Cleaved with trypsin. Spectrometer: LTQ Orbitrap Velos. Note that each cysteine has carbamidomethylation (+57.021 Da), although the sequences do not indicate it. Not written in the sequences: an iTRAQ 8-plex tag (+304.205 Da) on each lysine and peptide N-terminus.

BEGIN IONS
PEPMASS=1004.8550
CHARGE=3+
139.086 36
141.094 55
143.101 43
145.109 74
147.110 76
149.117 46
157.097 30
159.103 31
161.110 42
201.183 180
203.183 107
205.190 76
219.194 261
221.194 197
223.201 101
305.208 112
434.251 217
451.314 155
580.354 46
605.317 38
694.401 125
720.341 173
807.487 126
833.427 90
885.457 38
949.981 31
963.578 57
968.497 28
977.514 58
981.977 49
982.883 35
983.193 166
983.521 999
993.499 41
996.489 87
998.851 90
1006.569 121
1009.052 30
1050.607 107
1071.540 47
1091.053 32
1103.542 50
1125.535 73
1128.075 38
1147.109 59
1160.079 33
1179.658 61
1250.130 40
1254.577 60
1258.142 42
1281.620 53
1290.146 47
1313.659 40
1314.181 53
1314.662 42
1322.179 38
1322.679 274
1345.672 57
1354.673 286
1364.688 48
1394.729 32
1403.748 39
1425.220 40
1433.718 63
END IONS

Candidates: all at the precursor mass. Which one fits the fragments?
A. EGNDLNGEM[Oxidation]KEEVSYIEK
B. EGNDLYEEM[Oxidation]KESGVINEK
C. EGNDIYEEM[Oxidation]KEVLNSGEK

B

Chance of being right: 99%
Annotated peaks:
ion	m/z
b(1)	434.251
y(1)	451.314
y(2)	580.354
b(3)	605.317
y(3)	694.401
b(4)	720.341
y(4)	807.487
b(5)	833.427
y(6)	963.578
a(6)	968.497
b(11) 2+	981.977
precursor-CH4SO 3+	983.521
b(6)	996.489
precursor-H2O 3+	998.851
y(12) 2+	1009.052
y(7)	1050.607
b(14) 2+	1103.542
b(7)	1125.535
y(14) 2+	1147.109
b(15) 2+	1160.079
y(8)	1179.658
b(8)	1254.577
b(17) 2+	1281.620
y(17) 2+	1290.146